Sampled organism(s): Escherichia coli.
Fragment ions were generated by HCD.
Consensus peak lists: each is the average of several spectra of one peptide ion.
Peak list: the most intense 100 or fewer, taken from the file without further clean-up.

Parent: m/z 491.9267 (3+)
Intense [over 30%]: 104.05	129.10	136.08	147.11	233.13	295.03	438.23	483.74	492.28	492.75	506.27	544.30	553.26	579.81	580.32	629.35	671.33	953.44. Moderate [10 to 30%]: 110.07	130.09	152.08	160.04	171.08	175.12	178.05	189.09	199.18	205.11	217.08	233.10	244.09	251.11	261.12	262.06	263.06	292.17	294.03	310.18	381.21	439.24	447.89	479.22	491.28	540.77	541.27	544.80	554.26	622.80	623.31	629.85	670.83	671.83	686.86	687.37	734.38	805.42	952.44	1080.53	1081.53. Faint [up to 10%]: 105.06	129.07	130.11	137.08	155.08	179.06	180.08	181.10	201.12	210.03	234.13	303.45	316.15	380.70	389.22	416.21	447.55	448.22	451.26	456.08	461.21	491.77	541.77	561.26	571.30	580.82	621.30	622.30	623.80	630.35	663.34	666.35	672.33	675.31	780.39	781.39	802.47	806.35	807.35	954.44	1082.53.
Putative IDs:
- TDVAGEAEKLRER (almost certain)
Mods: none | Residues the ladder does not order: G5-E6, A7-E12
Labelled peaks:
y1: 175.12
a2: 189.09
b2: 217.08
b3: 316.15
y7 2+: 451.26
y9 2+: 544.30
y9 2+ 13C: 544.80
y10-NH3 2+: 571.30
y10 2+: 579.81
y10 2+ 13C: 580.32
y10 2+ 13C2: 580.82
y11 2+: 629.35
y11 2+ 13C: 629.85
y11 2+ 13C2: 630.35
y12 2+: 686.86
y12 2+ 13C: 687.37